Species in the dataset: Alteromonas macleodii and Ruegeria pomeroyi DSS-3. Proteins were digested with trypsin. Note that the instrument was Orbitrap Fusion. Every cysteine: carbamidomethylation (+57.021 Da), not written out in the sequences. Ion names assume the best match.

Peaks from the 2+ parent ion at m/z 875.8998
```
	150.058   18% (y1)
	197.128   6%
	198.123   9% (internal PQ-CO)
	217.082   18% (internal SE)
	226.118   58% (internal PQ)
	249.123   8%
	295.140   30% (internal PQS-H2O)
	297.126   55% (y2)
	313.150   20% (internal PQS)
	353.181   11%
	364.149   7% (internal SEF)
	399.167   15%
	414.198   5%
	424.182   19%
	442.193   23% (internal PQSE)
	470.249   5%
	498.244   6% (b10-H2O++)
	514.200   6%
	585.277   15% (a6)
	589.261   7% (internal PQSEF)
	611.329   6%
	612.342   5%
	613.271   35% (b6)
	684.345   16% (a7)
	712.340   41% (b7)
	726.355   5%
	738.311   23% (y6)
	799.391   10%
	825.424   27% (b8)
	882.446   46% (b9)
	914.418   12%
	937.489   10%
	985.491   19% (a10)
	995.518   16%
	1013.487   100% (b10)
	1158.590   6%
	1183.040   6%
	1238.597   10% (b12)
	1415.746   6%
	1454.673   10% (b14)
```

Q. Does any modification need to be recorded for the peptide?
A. No reportable modification.

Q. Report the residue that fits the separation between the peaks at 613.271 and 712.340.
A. The distance between the peaks is 99.069, which fits the residue mass of valine (V), 99.068.

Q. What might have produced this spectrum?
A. VDGGFHVLGMPQSEFM - secure

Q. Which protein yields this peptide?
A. Enoyl-[acyl-carrier-protein] reductase [NADH] (fabI-3, Q5LKE2, Ruegeria pomeroyi), residues 248 to 263.

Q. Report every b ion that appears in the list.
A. b6, b7, b8, b9, b10, b12 and b14.